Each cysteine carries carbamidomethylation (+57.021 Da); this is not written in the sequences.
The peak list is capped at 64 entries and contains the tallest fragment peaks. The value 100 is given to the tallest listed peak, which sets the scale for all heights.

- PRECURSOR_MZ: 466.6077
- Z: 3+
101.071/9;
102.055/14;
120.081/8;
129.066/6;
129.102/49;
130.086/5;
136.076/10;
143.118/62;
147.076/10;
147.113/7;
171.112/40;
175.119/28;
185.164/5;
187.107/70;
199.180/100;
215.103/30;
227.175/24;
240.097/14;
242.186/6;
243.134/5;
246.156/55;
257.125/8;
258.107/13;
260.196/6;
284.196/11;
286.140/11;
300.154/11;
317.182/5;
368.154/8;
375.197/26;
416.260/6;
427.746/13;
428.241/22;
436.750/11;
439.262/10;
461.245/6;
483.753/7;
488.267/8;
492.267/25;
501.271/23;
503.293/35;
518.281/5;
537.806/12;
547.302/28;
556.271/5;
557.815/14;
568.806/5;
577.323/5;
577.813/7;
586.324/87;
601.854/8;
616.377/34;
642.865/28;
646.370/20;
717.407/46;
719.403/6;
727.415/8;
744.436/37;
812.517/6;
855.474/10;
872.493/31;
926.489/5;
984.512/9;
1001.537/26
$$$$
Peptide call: ILGLEQQLKEAR
Reliability: firm
Mods: none
Calculated mass: 1396.8038 Da
Explained intensity: 67%
Species: Mus musculus
Neutral mass: 1396.801 Da
Order taken from the database: none
Ion assignments: 101.071 = imm(Q) | 102.055 = imm(E) | 143.118 = internal LG-CO | 171.112 = internal LG | 175.119 = y1 | 199.180 = a2 | 227.175 = b2 | 240.097 = internal EQ-H2O | 242.186 = internal LK | 243.134 = internal LE | 246.156 = y2 | 257.125 = internal QQ | 258.107 = internal EQ | 284.196 = b3 | 300.154 = internal GLE | 375.197 = y3 | 427.746 = y7-H2O++ | 428.241 = y7-NH3++ | 436.750 = y7++ | 492.267 = y8-H2O++ | 501.271 = y8++ | 503.293 = y4 | 557.815 = y9++ | 577.323 = y10-H2O++ | 577.813 = y10-NH3++ | 586.324 = y10++ | 616.377 = y5 | 642.865 = y11++ | 727.415 = y6-NH3 | 744.436 = y6 | 855.474 = y7-NH3 | 872.493 = y7 | 984.512 = y8-NH3 | 1001.537 = y8

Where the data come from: The sample was prepared from Mus musculus. Proteins were subjected to digestion with trypsin. Instrument of acquisition: Q Exactive.